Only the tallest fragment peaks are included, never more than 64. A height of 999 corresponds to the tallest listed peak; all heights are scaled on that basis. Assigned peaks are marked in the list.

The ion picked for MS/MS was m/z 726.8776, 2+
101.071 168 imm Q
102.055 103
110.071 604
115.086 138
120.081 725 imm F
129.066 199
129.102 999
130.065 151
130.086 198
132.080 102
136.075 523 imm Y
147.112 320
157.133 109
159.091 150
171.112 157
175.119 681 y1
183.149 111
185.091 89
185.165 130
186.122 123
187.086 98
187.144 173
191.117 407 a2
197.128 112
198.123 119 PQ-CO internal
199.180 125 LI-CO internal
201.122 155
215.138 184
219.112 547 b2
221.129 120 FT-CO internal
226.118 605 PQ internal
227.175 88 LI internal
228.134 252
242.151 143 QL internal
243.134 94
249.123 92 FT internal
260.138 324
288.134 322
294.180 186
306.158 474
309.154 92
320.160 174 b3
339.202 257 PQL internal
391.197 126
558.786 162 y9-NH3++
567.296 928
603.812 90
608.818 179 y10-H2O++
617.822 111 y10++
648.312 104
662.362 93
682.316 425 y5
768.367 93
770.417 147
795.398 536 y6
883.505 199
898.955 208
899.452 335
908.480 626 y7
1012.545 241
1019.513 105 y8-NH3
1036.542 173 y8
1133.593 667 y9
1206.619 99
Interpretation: AFTPQLIDTYQR
Estimated probability: 99%
Modifications: none
Elemental formula: C66H101N17O20
Theoretical neutral mass: 1451.7409 Da
Mass error: -0.2 ppm
Share of listed intensity explained: 47%
Bond coverage: 7 of 11
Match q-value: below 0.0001
From protein: Thioredoxin domain-containing protein (100123772, A0A7M7G839)
Organism: Nasonia vitripennis
Measured neutral mass: 1451.741 Da
Residues the ladder does not order: A1-F2, D8-Q11

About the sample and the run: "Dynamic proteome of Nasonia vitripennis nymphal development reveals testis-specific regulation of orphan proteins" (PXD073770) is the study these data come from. Source organism: Nasonia vitripennis. Digest: trypsin. Spectra were acquired on Q Exactive HF.